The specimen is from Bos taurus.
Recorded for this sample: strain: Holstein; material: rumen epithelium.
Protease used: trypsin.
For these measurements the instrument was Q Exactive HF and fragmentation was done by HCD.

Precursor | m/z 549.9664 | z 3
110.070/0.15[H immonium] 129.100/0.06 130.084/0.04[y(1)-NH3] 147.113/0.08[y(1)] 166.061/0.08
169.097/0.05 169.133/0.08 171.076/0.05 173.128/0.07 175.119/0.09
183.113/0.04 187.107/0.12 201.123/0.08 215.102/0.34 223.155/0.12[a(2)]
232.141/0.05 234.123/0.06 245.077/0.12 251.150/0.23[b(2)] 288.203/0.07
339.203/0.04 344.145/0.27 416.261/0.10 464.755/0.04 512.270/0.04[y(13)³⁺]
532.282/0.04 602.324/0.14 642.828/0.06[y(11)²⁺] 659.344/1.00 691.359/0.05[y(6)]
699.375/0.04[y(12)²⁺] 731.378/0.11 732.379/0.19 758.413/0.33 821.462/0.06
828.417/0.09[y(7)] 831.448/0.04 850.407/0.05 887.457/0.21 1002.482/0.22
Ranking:
1) LHISQLQHENSTLK (0.90)
Modifications: none
Calculated monoisotopic mass: 1646.8740 Da
Precursor error: +2.0 ppm
Intensity explained: 18%
Backbone bonds with an ion: 6 of 13
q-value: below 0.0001
Protein's organism: Bos taurus
Order taken from the database: S4-Q7, E9-L13